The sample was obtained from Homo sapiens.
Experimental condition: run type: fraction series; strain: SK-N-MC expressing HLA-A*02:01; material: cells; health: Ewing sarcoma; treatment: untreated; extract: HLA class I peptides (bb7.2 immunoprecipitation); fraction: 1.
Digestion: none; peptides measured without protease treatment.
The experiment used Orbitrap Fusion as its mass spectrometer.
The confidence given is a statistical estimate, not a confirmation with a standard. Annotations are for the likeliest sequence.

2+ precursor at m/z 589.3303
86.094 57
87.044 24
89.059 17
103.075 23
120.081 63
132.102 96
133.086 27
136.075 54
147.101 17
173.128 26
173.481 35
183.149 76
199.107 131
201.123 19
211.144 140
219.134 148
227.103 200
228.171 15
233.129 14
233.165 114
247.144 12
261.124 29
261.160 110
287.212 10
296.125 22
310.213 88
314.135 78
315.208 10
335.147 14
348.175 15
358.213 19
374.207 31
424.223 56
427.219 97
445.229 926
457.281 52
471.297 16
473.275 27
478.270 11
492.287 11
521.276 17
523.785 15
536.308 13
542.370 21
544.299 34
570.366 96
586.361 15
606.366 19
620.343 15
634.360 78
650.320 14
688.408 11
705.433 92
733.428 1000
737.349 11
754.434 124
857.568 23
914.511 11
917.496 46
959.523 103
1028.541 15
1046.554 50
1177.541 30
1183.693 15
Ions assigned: 132.10 y1, 219.13 y2, 348.18 y3, 445.23 y4, 544.30 y5, 754.43 y7, 917.50 y8, 261.16 b2, 424.22 b3, 521.28 b4, 634.36 b5, 733.43 b6, 959.52 b8, 1046.55 b9, 201.12 y2-H2O, 427.22 y4-H2O, 1028.54 b9-H2O, 233.17 a2, 606.37 a5, 705.43 a6, 183.15 internal PL-CO, 199.11 internal PE-CO, 211.14 internal PL, 227.10 internal PE, 233.13 internal YP-CO, 261.12 internal YP, 296.13 internal PES-H2O, 310.21 internal PLV, 314.14 internal PES, 374.21 internal LYP, 473.28 internal YPLV, 536.31 internal PLVPE, 86.09 imm(L/I), 120.08 imm(F), 136.08 imm(Y)
Proposed peptide: FLYPLVPESL, 99%
Formula: C59H88N10O15 | Monoisotopic mass: 1176.6431 Da | Share of listed intensity explained: 87% | Residues the ladder does not order: F1-L2